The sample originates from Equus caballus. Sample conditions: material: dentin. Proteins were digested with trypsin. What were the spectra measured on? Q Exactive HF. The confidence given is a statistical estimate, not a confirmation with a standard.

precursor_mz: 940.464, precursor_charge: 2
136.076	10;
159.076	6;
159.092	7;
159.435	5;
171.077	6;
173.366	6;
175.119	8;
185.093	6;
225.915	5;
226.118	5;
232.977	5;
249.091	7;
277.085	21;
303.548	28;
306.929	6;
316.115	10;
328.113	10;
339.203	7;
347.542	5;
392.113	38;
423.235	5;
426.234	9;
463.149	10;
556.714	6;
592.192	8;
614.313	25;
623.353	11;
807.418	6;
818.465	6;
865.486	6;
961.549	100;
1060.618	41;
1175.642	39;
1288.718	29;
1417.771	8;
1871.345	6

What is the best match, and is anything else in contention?
1. M(ox)EN(deam)AELDVPIQSIFTR: very high

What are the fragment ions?
ion	m/z
y1	175.119
a2	249.091
b2	277.085
internal EN(deam)A	316.115
b3-CH4SO	328.113
internal PIQ	339.203
b3	392.113
y3	423.235
internal PIQS	426.234
b4	463.149
b5	592.192
y5	623.353
y8	961.549
y9	1060.618
y10	1175.642
y11	1288.718
y12	1417.771